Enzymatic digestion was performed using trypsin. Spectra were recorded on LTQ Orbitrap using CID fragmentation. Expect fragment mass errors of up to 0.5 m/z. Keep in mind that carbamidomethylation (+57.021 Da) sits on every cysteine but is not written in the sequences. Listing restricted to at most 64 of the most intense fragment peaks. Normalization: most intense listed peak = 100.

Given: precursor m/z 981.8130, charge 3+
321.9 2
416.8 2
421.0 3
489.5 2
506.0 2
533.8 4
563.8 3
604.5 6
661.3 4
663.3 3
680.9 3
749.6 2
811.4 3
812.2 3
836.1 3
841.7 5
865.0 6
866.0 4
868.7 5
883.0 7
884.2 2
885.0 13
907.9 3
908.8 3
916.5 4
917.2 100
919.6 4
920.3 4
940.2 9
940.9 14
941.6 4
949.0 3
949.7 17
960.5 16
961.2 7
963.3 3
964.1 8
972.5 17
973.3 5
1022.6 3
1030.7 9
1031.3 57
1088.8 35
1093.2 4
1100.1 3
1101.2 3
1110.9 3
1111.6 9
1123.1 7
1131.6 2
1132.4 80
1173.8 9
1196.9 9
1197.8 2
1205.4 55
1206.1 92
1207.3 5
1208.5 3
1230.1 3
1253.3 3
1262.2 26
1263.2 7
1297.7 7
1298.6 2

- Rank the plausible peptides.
  VSYAIFSDVEPNPTTDTVNRGTEKM[+15.9949]R
P(correct): 99%
Other candidates: none found

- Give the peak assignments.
    917.2 y16^2+
  972.5 y17-H2O^2+
  1031.3 y18^2+
  1088.8 y19^2+
  1111.6 b10
  1132.4 y20^2+ or b21^2+
  1196.9 y21-H2O^2+ or y21-NH3^2+
  1205.4 y21^2+
  1262.2 y22^2+
  1297.7 y23^2+

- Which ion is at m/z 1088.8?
  Peak at m/z 1088.8, assigned y19^2+: the last 19 residues (DVEPNPTTDTVNRGTEKMR), charge 2+.

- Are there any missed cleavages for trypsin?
  Total missed: 2 (after R20 and K24).

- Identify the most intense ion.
  That peak, m/z 917.2, is y16^2+: the last 16 residues (PNPTTDTVNRGTEKMR), charge 2+.